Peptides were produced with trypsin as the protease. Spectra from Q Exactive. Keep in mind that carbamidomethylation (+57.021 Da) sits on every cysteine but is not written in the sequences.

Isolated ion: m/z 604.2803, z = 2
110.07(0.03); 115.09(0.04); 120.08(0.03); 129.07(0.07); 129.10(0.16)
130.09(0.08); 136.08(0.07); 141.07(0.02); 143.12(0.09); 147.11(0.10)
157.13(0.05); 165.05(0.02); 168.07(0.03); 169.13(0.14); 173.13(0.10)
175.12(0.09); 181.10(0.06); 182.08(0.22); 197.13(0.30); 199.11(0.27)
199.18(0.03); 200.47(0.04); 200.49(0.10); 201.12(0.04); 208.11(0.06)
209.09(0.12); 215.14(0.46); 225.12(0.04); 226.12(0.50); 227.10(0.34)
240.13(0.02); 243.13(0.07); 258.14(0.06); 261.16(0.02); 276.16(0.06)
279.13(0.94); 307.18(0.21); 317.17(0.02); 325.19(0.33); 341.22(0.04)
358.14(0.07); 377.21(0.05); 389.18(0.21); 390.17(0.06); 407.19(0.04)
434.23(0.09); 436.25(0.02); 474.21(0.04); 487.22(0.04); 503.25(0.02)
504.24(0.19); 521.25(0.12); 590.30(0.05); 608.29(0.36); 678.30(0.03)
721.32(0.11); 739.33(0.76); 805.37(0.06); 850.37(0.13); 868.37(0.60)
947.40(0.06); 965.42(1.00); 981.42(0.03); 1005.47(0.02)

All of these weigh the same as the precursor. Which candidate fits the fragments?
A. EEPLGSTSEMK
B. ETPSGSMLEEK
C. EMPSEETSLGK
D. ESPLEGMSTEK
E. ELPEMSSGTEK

Chosen: E (ELPEMSSGTEK).

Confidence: 0.99
Labelled peaks:
129.10 → y1-H2O
130.09 → y1-NH3
147.11 → y1
199.11 → internal-PE-CO
209.09 → internal-PE-H2O
215.14 → a2
225.12 → b2-H2O
227.10 → internal-PE
243.13 → b2
258.14 → y2-H2O
276.16 → y2
358.14 → internal-PEM
377.21 → y3
434.23 → y4
474.21 → y9-H2O^2+
503.25 → y5-H2O
521.25 → y5
608.29 → y6
721.32 → y7-H2O
739.33 → y7
850.37 → y8-H2O
868.37 → y8
947.40 → y9-H2O
965.42 → y9